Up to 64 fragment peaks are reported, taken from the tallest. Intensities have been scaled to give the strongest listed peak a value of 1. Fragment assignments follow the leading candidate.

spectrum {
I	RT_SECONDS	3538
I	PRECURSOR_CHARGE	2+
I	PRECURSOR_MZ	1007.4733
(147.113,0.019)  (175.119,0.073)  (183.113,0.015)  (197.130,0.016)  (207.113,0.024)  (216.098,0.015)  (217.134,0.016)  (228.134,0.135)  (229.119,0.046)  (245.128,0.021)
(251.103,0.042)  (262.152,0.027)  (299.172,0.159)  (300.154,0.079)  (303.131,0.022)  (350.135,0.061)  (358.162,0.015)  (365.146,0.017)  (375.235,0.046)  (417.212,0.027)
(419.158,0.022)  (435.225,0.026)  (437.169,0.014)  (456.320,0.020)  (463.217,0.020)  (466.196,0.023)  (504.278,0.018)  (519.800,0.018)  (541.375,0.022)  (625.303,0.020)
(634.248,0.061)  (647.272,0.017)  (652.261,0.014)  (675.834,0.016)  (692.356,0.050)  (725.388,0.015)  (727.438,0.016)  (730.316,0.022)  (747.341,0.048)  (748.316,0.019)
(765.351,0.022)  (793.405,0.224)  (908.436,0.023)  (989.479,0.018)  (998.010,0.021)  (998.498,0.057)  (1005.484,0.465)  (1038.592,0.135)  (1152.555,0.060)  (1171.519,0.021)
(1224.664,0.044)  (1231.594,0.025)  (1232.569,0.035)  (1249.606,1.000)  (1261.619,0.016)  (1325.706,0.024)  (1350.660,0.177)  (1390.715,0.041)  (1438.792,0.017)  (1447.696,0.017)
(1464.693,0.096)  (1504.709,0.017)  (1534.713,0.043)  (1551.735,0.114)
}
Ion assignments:
y11 1249.606
y9 1005.484
y7 793.405
y12 1350.660
y14 1551.735
y13 1464.693
b3 300.154
y1 175.119
internal N[+0.9840]AY 350.135
y10 1152.555
y6 692.356
b7-H2O 747.341
b2 229.119
y3 375.235
y14-NH3 1534.713
internal YS 251.103
y11-NH3 1232.569
y2 262.152
a4 435.225
y11-H2O 1231.594
y8 908.436
internal YSNT 466.196
b7 765.351
internal SNT 303.131
y2-NH3 245.128
y11^2+ 625.303
b4 463.217
b7-NH3 748.316
y4 504.278
y13-NH3 1447.696
b6-NH3 647.272
internal YSN 365.146
y12^2+ 675.834
internal NT 216.098
internal N[+0.9840]AYS 437.169
Possible peptides:
1. IN[+0.9840]AYSNTPFPDTSTELSR - fairly high, 85%
PTMs: deamidation on N2
Formula: C87H132N22O33
Mass error: -0.3 ppm
Intensity explained: 74%
Bond coverage: 15 of 17
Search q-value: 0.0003
From protein: Uncharacterized protein (MXAN_4860, Q1D2V4)
Order taken from the database: I1-N2, S13-T14

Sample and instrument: The sample derives from Myxococcus xanthus DK 1622. Sample details: strain: DK1622 derivative. Digest: trypsin. The measurements were made on Q Exactive.